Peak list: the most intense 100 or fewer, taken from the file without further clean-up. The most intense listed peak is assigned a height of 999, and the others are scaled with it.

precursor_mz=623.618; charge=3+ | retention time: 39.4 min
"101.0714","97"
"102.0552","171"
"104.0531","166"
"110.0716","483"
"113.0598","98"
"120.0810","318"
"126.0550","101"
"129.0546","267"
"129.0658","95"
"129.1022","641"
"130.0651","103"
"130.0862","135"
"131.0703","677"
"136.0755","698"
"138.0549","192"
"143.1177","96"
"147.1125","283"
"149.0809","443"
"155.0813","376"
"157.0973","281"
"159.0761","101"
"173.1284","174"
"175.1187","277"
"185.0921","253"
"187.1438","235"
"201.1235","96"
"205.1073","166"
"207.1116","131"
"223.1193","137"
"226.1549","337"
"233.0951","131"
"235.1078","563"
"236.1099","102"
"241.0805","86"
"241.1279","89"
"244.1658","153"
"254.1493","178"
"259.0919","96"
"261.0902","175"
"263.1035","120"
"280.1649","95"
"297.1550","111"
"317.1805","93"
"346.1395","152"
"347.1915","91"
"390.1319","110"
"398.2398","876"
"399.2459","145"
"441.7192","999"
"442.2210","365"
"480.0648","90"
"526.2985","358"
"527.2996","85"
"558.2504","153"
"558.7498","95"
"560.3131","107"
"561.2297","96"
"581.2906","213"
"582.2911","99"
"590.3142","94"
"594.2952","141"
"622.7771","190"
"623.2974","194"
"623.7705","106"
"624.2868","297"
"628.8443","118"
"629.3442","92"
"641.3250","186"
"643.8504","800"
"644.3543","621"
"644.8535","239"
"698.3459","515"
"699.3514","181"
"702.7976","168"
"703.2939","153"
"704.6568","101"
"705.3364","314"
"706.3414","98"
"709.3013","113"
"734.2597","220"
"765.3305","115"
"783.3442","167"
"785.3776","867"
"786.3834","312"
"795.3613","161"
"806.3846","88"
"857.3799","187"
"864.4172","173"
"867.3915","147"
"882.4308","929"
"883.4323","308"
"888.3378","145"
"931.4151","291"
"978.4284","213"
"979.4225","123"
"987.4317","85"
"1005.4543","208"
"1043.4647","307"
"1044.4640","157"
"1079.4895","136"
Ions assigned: 147.1125 = y1 +K | 244.1658 = y2 +P | 398.2398 = y4 +PG | 526.2985 = y6 +GA | 641.3250 = y7 +N[Deamidated] | 698.3459 = y8 +G | 785.3776 = y9 +S | 882.4308 = y10 +P | 441.7192 = y10^2 | 261.0902 = b2 +ME | 390.1319 = b3 +E | 734.2597 = b7 | 888.3378 = b9 +PG | 129.1022 = y1-18 | 130.0862 = y1-17 | 226.1549 = y2-18 | 864.4172 = y10-18 | 233.0951 = a2 | 254.1493 = internal PGV | 102.0552 = immonium E | 104.0531 = immonium M | 399.2459 = y4+i | 442.2210 = y10^2+i | 527.2996 = y6+i | 699.3514 = y8+i | 786.3834 = y9+i | 883.4323 = y10+i
ID: MEEESGAPGVPSGN[Deamidated]GAPGPK - 99%
Calculated mass: 1867.8258 Da
Intensity explained: 39%
Bond coverage: 12 of 19
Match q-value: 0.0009
Protein match: Heterogeneous nuclear ribonucleoprotein M (HNRNPM, P52272)
Precursor neutral mass: 1867.832 Da
Order taken from the database: M1-E2, E4-A7, P8-G9, G15-A16, P17-G18

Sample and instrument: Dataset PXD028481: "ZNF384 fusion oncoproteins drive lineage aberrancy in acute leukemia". Source species: Homo sapiens. The sample: extract: RIME chromatin immunoprecipitation. The proteins were cleaved with trypsin. Data were collected with HCD fragmentation on Q Exactive.